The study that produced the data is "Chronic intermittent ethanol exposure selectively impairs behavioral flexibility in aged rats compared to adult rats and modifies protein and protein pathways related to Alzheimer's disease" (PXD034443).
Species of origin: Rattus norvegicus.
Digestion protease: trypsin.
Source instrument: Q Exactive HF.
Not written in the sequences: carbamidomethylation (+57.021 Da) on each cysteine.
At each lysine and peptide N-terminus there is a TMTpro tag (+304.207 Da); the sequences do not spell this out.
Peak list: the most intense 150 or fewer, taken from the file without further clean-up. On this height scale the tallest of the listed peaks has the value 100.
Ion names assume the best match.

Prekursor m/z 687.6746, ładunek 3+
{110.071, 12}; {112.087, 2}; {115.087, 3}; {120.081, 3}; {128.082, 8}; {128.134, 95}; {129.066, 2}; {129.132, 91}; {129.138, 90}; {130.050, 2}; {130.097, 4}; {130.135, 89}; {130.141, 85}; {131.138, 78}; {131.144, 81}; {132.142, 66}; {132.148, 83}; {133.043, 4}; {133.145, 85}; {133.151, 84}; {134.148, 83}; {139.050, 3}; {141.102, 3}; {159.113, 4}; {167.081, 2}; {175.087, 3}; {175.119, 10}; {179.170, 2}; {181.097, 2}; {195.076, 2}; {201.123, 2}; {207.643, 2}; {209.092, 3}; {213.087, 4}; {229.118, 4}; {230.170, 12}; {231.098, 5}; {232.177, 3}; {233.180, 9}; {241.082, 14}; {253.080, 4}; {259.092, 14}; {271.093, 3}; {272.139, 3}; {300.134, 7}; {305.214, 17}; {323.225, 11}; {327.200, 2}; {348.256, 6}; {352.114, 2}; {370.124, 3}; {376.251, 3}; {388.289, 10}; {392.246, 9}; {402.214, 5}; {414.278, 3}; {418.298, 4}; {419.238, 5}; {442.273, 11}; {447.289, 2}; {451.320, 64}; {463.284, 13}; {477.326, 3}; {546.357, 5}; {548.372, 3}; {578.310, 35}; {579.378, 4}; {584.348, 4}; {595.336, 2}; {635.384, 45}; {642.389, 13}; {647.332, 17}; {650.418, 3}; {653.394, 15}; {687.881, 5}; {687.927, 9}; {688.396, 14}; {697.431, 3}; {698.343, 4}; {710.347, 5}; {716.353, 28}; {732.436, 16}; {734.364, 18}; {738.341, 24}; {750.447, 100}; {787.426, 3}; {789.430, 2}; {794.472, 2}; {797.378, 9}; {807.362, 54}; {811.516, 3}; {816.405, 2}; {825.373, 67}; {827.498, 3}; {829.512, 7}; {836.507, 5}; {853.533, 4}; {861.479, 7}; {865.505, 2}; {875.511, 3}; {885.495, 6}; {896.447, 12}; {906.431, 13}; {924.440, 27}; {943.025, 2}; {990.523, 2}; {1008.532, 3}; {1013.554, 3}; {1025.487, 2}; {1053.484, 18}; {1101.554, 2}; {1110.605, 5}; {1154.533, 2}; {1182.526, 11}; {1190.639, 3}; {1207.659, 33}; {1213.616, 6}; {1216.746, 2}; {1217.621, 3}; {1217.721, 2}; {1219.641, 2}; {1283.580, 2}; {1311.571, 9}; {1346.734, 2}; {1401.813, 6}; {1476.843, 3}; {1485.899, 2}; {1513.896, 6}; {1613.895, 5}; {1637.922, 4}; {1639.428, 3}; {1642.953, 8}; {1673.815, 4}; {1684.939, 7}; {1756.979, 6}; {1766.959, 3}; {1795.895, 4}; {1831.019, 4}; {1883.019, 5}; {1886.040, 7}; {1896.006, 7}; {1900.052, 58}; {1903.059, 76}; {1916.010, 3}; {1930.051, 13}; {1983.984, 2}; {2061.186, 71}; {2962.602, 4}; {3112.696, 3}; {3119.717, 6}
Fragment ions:
| m/z | ion |
|---|---|
| 128.13 | tag reporter |
| 129.13 | tag reporter |
| 129.14 | tag reporter |
| 130.14 | tag reporter |
| 130.14 | tag reporter |
| 131.14 | tag reporter |
| 131.14 | tag reporter |
| 132.14 | tag reporter |
| 132.15 | tag reporter |
| 133.04 | imm. C(cam) |
| 133.15 | tag reporter |
| 133.15 | tag reporter |
| 134.15 | tag reporter |
| 305.21 | intact tag |
| 327.20 | y2 2+ |
| 392.25 | b1 |
| 451.32 | y1 |
| 463.28 | b2 |
| 578.31 | b3 |
| 635.38 | y2-H2O |
| 653.39 | y2 |
| 710.35 | a4 |
| 732.44 | y3-H2O |
| 738.34 | b4 |
| 750.45 | y3 |
| 797.38 | a5 |
| 807.36 | b5-H2O |
| 825.37 | b5 |
| 861.48 | y4-H2O |
| 896.45 | a6 |
| 906.43 | b6-H2O |
| 924.44 | b6 |
| 990.52 | y5-H2O |
| 1008.53 | y5 |
| 1025.49 | a7 |
| 1053.48 | b7 |
| 1154.53 | a8 |
| 1182.53 | b8 |
| 1283.58 | a9 |
| 1311.57 | b9 |
Candidate: SADCSVEEEPW[Oxidation]K
Confidence: fairly high
Close rivals: none
Modifications: oxidation on W11
Chemical formula: C76[13C]14H139N17[15N]4O31S
Calculated mass: 2060.0018 Da
Error: +0.1 ppm
Share of listed intensity explained: 67%
Bonds covered: 11 of 11
Observed mass: 2060.002 Da